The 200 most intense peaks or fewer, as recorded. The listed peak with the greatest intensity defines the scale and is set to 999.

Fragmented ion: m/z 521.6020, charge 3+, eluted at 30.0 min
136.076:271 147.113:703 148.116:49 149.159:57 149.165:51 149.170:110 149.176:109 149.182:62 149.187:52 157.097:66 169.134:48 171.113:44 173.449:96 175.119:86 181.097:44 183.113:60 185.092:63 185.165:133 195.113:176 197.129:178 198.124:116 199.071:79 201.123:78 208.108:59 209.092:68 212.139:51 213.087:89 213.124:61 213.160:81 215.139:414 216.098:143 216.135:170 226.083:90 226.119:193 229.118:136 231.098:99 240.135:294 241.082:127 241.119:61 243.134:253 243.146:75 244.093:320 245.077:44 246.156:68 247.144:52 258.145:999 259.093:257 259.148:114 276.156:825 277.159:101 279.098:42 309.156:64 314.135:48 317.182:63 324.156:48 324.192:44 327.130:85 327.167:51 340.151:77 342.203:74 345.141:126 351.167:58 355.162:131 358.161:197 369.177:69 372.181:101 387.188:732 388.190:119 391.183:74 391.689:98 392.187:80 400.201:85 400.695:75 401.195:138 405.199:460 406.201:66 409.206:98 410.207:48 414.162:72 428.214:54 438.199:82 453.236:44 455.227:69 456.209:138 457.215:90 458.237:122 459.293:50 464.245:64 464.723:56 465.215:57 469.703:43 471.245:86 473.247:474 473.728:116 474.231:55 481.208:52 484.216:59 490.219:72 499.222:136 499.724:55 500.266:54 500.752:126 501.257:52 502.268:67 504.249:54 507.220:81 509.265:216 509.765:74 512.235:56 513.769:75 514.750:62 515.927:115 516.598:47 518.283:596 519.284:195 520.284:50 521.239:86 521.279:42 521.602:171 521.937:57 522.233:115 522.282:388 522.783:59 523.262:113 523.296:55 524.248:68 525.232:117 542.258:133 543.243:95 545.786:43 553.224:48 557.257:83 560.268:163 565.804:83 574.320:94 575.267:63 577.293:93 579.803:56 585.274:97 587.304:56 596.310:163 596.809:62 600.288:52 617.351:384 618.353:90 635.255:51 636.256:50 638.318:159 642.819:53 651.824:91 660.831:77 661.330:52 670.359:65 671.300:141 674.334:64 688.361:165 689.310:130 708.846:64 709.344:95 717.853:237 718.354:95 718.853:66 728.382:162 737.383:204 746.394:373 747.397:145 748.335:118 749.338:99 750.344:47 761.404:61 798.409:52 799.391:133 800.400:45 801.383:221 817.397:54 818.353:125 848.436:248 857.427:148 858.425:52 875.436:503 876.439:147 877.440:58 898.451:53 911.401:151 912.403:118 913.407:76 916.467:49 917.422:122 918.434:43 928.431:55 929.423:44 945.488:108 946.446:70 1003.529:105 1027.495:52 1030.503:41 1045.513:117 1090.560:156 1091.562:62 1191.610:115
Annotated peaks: y1 (147.113) | y2 (276.156) | y3 (405.199) | y4 (518.283) | y5 (617.351) | y6 (746.394) | y7 (875.436) | y8 (1003.529) | y8 2+ (502.268) | y9 (1090.560) | y9 2+ (545.786) | y10 (1191.610) | y10 2+ (596.310) | y11 2+ (660.831) | y12 2+ (717.853) | b2 (243.146) | b5 (560.268) | b6 (688.361) | b7 2+ (409.206) | b8 (946.446) | b8 2+ (473.728) | b9 (1045.513) | b9 2+ (523.262) | b10 2+ (579.803) | b12 2+ (708.846) | y2-H2O (258.145) | y3-H2O (387.188) | y6-H2O (728.382) | y7-H2O (857.427) | y10-H2O 2+ (587.304) | y11-H2O 2+ (651.824) | y12-NH3 2+ (709.344) | b2-NH3 (226.119) | b3-NH3 (355.162) | b4-H2O (455.227) | b4-NH3 (456.209) | b5-H2O (542.258) | b5-NH3 (543.243) | b6-H2O (670.359) | b7-H2O (799.391) | b7-H2O 2+ (400.201) | b7-NH3 2+ (400.695) | b8-H2O (928.431) | b8-H2O 2+ (464.723) | b8-NH3 2+ (465.215) | b9-NH3 2+ (514.750) | precursor-NH3 3+ (515.927) | precursor 3+ (521.602) | internal VI-CO (185.165) | internal SK-H2O (198.124) | internal EV-CO (201.123) | internal ET-H2O (213.087) | internal VI (213.160) | internal IE-CO (215.139) | internal NE-CO (216.098) | internal SK (216.135) | internal NE-H2O (226.083) | internal EV (229.118) | internal ET (231.098) | internal EE-H2O (241.082) | internal IE (243.134) | internal NE (244.093) | internal EE (259.093) | internal TSK (317.182) | internal EVI-H2O (324.192) | internal NET-H2O (327.130) | internal EEV-H2O (340.151) | internal EVI (342.203) | internal NET (345.141) | internal EEV (358.161) | internal EEVI (471.245) | y1 isotope (148.116) | y2-H2O isotope (259.148) | y2 isotope (277.159) | y3-H2O isotope (388.190) | y3 isotope (406.201) | b4-NH3 isotope (457.215) | b8 2+ isotope (474.231) | y4 isotope (519.284) | y4 2nd isotope (520.284) | precursor 3+ isotope (521.937) | y10 2+ isotope (596.809) | y5 isotope (618.353) | y11 2+ isotope (661.330) | y12 2+ isotope (718.354) | y12 2+ 2nd isotope (718.853) | y6 isotope (747.397) | b7-H2O isotope (800.400) | y7-H2O isotope (858.425) | y7 isotope (876.439) | y7 2nd isotope (877.440) | y9 isotope (1091.562)
Leading candidate: KNETSKEEVIEEK (very high)
Mods: none
Molecular formula: C65H111N17O27
Monoisotopic mass: 1561.7835 Da
Explained intensity: 60%
Bonds covered: 12 of 12
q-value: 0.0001
Source protein: BMC domain protein (pduA, D5RF35)
Position in protein: 89-101
Protein's organism: Fusobacterium nucleatum
Observed mass: 1561.784 Da
Order taken from the database: none
Likely co-fragmented peptide: KYLDEDEK (2+), giving y3 (391.183) | y5 (635.255) | y6 (748.335) | y7 (911.401)

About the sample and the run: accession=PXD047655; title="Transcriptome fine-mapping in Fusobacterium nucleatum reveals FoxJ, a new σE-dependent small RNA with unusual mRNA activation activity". The sample was sourced from Fusobacterium nucleatum subsp. nucleatum ATCC 23726. Sample details: strain: ATCC 23726; material: cells; genome: NZ_CP028109.1. Proteins were digested with trypsin. Fragmentation by HCD; spectra measured on Orbitrap Fusion.